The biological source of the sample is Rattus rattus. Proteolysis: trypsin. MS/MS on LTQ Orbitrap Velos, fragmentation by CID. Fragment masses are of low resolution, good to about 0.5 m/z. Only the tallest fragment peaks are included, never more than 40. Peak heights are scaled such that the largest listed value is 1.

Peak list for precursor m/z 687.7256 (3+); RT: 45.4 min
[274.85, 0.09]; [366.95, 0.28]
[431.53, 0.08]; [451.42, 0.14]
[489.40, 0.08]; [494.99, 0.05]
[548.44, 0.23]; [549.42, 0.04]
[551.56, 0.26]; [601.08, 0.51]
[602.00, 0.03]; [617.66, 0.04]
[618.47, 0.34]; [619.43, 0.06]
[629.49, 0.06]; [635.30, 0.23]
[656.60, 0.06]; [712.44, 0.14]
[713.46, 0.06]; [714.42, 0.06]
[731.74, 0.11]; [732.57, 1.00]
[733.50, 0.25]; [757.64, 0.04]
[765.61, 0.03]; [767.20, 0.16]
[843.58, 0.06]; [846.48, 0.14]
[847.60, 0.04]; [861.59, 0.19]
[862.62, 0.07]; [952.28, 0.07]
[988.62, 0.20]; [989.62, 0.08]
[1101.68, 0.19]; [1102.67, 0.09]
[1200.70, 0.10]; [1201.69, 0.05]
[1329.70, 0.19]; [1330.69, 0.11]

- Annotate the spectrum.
  732.57: y4; 601.08: b9++; 618.47: b3; 366.95: y4++; 551.56: b8++; 733.50: y4 iso1; 548.44: y2; 635.30: y3; 988.62: b7; 1101.68: b8; 861.59: y5; 1329.70: b10; 451.42: y1; 1330.69: b10 iso1; 1200.70: b9; 1102.67: b8 iso1; 274.85: y2++; 989.62: b7 iso1; 431.53: y5++; 489.40: b2; 862.62: y5 iso1; 619.43: b3 iso1; 843.58: y5-H2O; 656.60: b10-H2O++; 494.99: b7++; 1201.69: b9 iso1; 757.64: b12++; 549.42: y2 iso1

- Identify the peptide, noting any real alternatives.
  (itraq8)-LAEPGTDLVEPSPK(itraq8), probability 99%

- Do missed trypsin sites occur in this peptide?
  Count: 0.